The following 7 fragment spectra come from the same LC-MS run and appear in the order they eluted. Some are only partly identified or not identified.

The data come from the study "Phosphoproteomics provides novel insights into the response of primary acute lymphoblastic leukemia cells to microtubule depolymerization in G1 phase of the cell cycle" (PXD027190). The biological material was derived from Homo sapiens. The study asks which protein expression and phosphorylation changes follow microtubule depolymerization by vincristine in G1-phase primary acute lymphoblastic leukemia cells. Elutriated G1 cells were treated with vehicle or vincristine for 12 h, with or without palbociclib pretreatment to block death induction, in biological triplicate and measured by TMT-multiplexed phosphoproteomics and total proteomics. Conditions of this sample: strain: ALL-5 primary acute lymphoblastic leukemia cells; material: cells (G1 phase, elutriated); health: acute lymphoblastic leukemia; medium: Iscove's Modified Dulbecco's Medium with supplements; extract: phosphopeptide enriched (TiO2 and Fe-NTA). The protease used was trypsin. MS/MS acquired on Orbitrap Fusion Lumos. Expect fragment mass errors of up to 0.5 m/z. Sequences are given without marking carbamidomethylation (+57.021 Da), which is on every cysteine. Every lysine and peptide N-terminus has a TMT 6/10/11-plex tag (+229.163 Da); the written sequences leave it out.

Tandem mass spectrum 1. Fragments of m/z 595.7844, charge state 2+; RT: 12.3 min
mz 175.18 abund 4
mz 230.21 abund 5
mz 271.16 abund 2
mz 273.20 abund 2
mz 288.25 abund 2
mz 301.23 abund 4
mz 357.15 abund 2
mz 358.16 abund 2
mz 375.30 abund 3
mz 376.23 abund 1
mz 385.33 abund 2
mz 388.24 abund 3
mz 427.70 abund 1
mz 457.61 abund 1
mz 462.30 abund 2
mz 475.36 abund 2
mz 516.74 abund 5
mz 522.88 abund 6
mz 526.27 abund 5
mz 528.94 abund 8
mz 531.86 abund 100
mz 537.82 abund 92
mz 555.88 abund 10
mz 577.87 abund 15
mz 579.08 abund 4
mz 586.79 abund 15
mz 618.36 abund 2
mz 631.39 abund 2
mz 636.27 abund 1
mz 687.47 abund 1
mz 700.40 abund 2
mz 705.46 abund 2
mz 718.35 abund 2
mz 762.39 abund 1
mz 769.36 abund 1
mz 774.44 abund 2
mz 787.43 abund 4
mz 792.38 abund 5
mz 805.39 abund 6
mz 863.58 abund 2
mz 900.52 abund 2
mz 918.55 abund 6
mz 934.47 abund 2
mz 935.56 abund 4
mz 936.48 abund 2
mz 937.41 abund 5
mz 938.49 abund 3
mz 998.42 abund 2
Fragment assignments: 175.18 (y1+), 288.25 (y2+), 375.30 (y3+), 301.23 (b1+), 388.24 (b2+), 705.46 (y7-H3PO4+), 792.38 (y8-H3PO4+), 631.39 (b5-H3PO4+), 718.35 (b6-H3PO4+), 805.39 (b7-H3PO4+), 918.55 (b8-H3PO4+), 273.20 (a1+), 586.79 (precursor-H2O++)
Peptide call: ASS[Phospho]SSSSIR (tentative, 60%); ASSS[Phospho]SSSIR (doubtful, 20%); ASSSS[Phospho]SSIR (doubtful, 15%)
Protein: Pro-interleukin-16 (IL16, Q14005)

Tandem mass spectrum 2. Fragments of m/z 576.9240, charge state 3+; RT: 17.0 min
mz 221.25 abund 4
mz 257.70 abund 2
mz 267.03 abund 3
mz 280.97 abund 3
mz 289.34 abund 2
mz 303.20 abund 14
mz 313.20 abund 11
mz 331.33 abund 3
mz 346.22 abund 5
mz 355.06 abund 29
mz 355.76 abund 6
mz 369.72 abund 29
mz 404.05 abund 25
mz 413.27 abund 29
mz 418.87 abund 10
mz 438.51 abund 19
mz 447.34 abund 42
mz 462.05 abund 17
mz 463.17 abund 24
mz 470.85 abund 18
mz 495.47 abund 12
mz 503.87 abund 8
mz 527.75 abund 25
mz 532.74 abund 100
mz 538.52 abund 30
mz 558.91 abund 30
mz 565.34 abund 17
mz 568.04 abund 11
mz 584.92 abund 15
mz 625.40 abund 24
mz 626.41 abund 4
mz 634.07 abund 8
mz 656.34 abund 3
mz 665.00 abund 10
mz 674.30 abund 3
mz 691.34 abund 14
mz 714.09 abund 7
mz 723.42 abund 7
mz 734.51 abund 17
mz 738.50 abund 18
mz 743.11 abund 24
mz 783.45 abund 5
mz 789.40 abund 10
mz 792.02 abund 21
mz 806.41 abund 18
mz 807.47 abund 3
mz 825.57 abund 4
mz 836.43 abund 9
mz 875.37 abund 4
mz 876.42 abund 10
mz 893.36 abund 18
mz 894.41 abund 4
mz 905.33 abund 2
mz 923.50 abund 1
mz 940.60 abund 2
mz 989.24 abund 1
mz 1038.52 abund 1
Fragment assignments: 303.20 (y2+), 463.17 (y3+), 691.34 (y5+), 346.22 (y5++), 806.41 (y6+), 404.05 (y6++), 893.36 (y7+), 447.34 (y7++), 503.87 (y8++), 331.33 (b1+), 723.42 (b4+), 836.43 (b5+), 418.87 (b5++), 923.50 (b6+), 1038.52 (b7+), 634.07 (b9++), 714.09 (b10++), 792.02 (b11++), 674.30 (y5-NH3+), 875.37 (y7-H2O+), 558.91 (y9-H2O++), 625.40 (b4-H3PO4+), 738.50 (b5-H3PO4+), 825.57 (b6-H3PO4+), 413.27 (b6-H3PO4++), 940.60 (b7-H3PO4+), 470.85 (b7-H3PO4++), 527.75 (b8-H3PO4++), 584.92 (b9-H3PO4++), 665.00 (b10-H3PO4++), 743.11 (b11-H3PO4++), 568.04 (y9++ or b8-H2O++), 626.41 (b4-H3PO4+ iso1), 807.47 (y6+ iso1), 894.41 (y7+ iso1)
Peptide call: TPS[Phospho]QLSDNNCRQ (tentative, 50%); T[Phospho]PSQLSDNNCRQ (tentative, 45%)
Protein: Vacuolar protein sorting-associated protein 26B (VPS26B, Q4G0F5)

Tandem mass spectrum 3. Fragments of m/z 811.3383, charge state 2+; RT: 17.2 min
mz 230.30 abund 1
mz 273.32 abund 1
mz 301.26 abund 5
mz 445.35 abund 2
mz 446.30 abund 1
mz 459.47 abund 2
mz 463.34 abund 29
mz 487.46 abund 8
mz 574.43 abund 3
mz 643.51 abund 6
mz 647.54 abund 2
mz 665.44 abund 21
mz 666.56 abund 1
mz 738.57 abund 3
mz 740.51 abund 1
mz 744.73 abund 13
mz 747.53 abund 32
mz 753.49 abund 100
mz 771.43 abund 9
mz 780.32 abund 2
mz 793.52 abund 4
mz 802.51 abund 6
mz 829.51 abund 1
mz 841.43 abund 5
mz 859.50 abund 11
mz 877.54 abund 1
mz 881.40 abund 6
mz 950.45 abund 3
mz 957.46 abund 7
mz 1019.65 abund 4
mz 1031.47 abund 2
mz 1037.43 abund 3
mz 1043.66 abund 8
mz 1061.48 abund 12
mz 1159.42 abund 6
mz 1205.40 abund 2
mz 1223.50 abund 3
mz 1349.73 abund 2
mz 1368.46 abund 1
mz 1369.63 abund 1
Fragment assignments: 463.34 (y4+), 665.44 (y6+), 881.40 (y8+), 301.26 (b1+), 487.46 (b2+), 574.43 (b3+), 957.46 (b6+), 1159.42 (b8+), 950.45 (y9-H3PO4+), 1037.43 (y10-H3PO4+), 1223.50 (y11-H3PO4+), 643.51 (b4-H3PO4+), 859.50 (b6-H3PO4+), 1061.48 (b8-H3PO4+), 1349.73 (b11-H3PO4+), 273.32 (a1+), 802.51 (precursor-H2O++), 666.56 (y6+ iso1)
Peptide call: AWSS[Phospho]TDSDSSNR (fairly confident, 95%)
Elemental formula: C59[13C]4H98N18[15N]O29P
Precursor error: +0.0 ppm
Intensity explained: 40%
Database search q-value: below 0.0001
Protein: cAMP-regulated phosphoprotein 21 (ARPP21, Q9UBL0)

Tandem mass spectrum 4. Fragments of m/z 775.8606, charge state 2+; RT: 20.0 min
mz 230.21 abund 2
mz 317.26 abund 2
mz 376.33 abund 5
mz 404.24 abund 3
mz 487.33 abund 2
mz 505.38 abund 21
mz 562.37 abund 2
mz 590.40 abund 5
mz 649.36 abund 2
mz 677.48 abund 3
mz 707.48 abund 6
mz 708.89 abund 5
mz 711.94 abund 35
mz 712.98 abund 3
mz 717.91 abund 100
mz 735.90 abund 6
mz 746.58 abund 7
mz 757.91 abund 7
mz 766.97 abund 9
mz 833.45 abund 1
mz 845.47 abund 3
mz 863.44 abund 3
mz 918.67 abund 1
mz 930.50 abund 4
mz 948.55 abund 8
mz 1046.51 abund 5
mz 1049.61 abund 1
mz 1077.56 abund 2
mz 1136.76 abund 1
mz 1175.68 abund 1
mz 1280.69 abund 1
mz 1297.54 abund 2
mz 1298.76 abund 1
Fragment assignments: 505.38 (y2+), 707.48 (y4+), 317.26 (b1+), 404.24 (b2+), 590.40 (b3+), 677.48 (b4+), 1046.51 (b7+), 487.33 (y2-H2O+), 863.44 (y6-H3PO4+), 1049.61 (y7-H3PO4+), 1136.76 (y8-H3PO4+), 746.58 (b5-H3PO4+), 833.45 (b6-H3PO4+), 948.55 (b7-H3PO4+), 1077.56 (b8-H3PO4+), 562.37 (a3+), 766.97 (precursor-H2O++)
Peptide call: SSWSS[Phospho]SDEK (fairly confident, 90%); SSWS[Phospho]SSDEK (doubtful, 5%)
Elemental formula: C57[13C]8H102N13[15N]2O26P
Precursor error: -0.0 ppm
Intensity explained: 31%
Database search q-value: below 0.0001
Protein: MYND-type zinc finger-containing chromatin reader ZMYND8 (ZMYND8, Q9ULU4)

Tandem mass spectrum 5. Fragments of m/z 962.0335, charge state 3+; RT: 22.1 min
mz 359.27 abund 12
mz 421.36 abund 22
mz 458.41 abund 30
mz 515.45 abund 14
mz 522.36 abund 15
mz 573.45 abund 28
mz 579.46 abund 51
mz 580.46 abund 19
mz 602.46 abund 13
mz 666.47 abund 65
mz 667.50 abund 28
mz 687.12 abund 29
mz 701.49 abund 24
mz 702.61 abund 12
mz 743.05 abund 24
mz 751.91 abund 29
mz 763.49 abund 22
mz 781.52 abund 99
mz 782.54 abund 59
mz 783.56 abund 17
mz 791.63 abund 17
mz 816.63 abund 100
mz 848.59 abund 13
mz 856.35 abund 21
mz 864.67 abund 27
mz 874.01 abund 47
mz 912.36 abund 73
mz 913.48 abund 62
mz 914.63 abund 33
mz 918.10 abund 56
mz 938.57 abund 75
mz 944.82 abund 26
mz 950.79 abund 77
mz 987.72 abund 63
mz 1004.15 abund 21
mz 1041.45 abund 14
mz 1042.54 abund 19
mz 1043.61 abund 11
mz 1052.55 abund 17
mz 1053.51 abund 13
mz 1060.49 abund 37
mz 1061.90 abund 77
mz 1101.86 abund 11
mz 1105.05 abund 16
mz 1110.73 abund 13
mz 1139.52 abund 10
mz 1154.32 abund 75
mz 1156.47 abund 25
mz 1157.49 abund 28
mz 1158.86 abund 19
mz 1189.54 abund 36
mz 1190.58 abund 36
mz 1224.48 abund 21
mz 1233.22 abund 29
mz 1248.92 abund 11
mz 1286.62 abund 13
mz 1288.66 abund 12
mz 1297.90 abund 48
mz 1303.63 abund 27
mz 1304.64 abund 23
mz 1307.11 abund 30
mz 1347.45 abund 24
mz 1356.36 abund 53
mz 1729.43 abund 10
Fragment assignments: 421.36 (y3+), 522.36 (y4+), 579.46 (y5+), 666.47 (y6+), 781.52 (y7+), 912.36 (y8+), 1041.45 (y9+), 848.59 (y14++), 359.27 (b1+), 458.41 (b2+), 573.45 (b3+), 701.49 (b4+), 816.63 (b5+), 1060.49 (b7+), 1189.54 (b8+), 1303.63 (b9+), 1052.55 (b15++), 763.49 (y7-H2O+), 1139.52 (y10-NH3+), 1042.54 (b7-H2O+), 1286.62 (b9-NH3+), 791.63 (y13++ or b11-H2O++), 1156.47 (y10+ or y19++), 580.46 (y5+ iso1), 667.50 (y6+ iso1), 702.61 (b4+ iso1), 782.54 (y7+ iso1), 1043.61 (b7-H2O+ iso1), 1304.64 (b9+ iso1)
Peptide call: EVDQDDEENS[Phospho]EEDEMDSGTM[Oxidation]VR (confident, 99%)
Elemental formula: C105[13C]4H172N28[15N]O56PS2
Precursor error: +0.0 ppm
Intensity explained: 44%
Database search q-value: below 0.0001
Protein: Serine/threonine-protein kinase 4 (STK4, Q13043)

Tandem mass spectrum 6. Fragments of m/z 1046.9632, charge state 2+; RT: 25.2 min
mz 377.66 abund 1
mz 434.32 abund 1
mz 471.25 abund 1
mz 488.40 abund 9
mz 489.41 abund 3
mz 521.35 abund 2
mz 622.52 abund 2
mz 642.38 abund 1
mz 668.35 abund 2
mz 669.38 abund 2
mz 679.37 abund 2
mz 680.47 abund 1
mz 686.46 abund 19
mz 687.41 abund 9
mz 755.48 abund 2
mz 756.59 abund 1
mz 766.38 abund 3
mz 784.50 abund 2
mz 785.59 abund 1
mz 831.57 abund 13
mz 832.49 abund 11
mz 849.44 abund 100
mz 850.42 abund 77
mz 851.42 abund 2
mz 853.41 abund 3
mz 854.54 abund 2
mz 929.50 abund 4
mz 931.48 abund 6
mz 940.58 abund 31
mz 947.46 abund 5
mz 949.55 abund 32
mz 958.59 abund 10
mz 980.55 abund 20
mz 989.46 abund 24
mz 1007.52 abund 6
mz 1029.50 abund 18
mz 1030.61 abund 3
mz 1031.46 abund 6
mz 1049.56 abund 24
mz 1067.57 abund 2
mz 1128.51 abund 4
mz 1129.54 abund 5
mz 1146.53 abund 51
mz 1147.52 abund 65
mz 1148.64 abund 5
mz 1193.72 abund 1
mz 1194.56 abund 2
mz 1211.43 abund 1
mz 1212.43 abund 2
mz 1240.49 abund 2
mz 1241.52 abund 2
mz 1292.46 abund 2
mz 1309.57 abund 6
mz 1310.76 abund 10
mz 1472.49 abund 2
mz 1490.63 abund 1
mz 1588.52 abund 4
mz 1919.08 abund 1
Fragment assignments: 488.40 (y4+), 686.46 (y6+), 853.41 (y7+), 1049.56 (y9+), 1146.53 (y10+), 434.32 (b2+), 521.35 (b3+), 622.52 (b4+), 679.37 (b5+), 766.38 (b6+), 947.46 (b7+), 668.35 (y6-H2O+), 755.48 (y7-H3PO4+), 854.54 (y8-H3PO4+), 1031.46 (y9-H2O+), 1128.51 (y10-H2O+), 1129.54 (y10-NH3+), 849.44 (b7-H3PO4+), 929.50 (b7-H2O+), 489.41 (y4+ iso1), 680.47 (b5+ iso1), 687.41 (y6+ iso1), 756.59 (y7-H3PO4+ iso1)
Peptide call: FGSTGST[Phospho]PPVS[Phospho]PTPSER (fairly confident, 90%); FGSTGS[Phospho]TPPVS[Phospho]PTPSER (doubtful, 10%)
Elemental formula: C81[13C]4H136N21[15N]O35P2
Precursor error: +0.0 ppm
Intensity explained: 41%
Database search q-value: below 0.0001
Protein: Myocardin-related transcription factor A (MRTFA, Q969V6)

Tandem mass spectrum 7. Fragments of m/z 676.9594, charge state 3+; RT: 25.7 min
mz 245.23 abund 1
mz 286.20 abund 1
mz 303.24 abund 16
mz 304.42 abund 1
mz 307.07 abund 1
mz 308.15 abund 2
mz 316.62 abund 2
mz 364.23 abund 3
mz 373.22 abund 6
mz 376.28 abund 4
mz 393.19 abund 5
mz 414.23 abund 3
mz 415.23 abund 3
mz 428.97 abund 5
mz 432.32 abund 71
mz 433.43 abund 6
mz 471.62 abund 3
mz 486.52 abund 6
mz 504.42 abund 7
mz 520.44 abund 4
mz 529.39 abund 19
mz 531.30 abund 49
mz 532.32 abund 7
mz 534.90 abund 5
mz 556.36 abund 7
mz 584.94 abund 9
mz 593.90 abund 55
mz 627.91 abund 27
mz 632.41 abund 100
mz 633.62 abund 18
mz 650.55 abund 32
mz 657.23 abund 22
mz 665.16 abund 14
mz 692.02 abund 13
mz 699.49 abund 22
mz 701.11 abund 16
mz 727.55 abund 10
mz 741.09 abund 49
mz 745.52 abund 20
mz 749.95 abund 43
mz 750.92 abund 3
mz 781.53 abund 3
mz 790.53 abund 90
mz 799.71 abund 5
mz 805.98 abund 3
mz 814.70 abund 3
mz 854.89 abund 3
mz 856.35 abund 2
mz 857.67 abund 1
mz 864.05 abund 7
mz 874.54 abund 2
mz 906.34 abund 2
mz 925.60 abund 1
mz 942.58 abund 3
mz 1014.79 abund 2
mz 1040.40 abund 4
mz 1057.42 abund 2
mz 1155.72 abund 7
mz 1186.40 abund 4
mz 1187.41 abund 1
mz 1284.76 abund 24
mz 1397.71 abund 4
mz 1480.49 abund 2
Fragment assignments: 303.24 (y2+), 432.32 (y3+), 531.30 (y4+), 632.41 (y5+), 745.52 (y6+), 373.22 (y6++), 874.54 (y7+), 393.19 (b1+), 556.36 (b2+), 1040.40 (b6+), 1397.71 (b9+), 699.49 (b9++), 749.95 (b10++), 864.05 (b12++), 727.55 (y6-H2O+), 428.97 (y7-H2O++), 486.52 (y8-H2O++), 942.58 (b6-H3PO4+), 1057.42 (b7-H3PO4+), 529.39 (b7-H3PO4++), 593.90 (b8-H3PO4++), 650.55 (b9-H3PO4++), 701.11 (b10-H3PO4++), 741.09 (b10-H2O++), 790.53 (b11-H2O++), 854.89 (b12-H2O++), 433.43 (y3+ iso1), 532.32 (y4+ iso1)
Peptide call: YYS[Phospho]DSDDELTVEQR (leaning, 70%); YYSDS[Phospho]DDELTVEQR (doubtful, 30%)
Protein: Biorientation of chromosomes in cell division protein 1-like 1 (BOD1L1, Q8NFC6)